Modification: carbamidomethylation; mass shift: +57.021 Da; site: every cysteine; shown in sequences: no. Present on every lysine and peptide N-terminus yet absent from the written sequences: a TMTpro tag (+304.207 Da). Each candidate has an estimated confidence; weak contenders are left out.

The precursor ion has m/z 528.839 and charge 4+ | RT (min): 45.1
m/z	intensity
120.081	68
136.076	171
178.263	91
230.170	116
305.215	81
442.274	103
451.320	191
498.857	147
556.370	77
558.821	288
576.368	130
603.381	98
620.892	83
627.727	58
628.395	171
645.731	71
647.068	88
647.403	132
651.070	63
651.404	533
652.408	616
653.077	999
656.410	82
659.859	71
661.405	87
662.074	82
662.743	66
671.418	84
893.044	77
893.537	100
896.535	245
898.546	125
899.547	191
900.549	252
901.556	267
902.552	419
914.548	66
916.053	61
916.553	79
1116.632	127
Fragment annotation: 558.821 b7++, 451.320 y1+, 498.857 y3++, 647.403 y6-H2O++, 1116.632 b7+, 671.418 b3-NH3+, 620.892 y5++, 656.410 y6++, 305.215 intact tag, 556.370 y4++
Candidate: RVQLAEDLKK
Probability: 0.99
Modified residues: only the fixed ones | Molecular formula: C76[13C]21H169N19[15N]6O25

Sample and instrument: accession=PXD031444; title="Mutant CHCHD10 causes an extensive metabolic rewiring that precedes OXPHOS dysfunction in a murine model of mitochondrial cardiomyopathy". This sample is of Mus musculus origin. The sample: material: heart. Protein cleavage by trypsin. Instrument used: Orbitrap Fusion Lumos. Fragmentation used: HCD.